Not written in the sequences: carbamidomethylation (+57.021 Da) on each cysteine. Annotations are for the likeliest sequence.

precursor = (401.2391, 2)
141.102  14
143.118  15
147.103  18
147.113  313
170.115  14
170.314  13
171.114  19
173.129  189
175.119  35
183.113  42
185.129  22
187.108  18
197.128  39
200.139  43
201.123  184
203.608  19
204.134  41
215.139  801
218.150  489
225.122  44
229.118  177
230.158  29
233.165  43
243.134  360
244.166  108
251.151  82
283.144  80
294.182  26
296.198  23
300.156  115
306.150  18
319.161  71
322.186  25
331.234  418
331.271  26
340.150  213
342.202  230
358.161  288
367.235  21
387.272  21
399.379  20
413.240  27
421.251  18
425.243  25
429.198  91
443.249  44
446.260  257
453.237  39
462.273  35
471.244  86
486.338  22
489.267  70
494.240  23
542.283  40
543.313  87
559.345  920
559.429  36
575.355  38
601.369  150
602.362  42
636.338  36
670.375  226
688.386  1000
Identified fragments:
mz,ion
147.113,y1+ +K
218.150,y2+ +A
331.234,y3+ +L
446.260,y4+ +D
559.345,y5+ +L
688.386,y6+ +E
243.134,b2+ +IE
471.244,b4+ +LD
200.139,y2-H2O+
201.123,y2-NH3+
670.375,y6-H2O+
225.122,b2-H2O+
453.237,b4-H2O+
215.139,a2+
443.249,a4+
185.129,LA internal
229.118,LD internal
300.156,DLA internal
340.150,ELD-H2O internal
342.202,LDL internal
358.161,ELD internal
413.240,LDLA internal
Suggested sequence: IELDLAK (0.50); or LEDLLAK (0.45)

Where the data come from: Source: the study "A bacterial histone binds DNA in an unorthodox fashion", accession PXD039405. Experimental condition: organism: Bdellovibrio bacteriovorus; material: cells; extract: whole cell extract; method: Q Exactive, HCD, 120 min gradient. Digested with trypsin. Fragmented by HCD.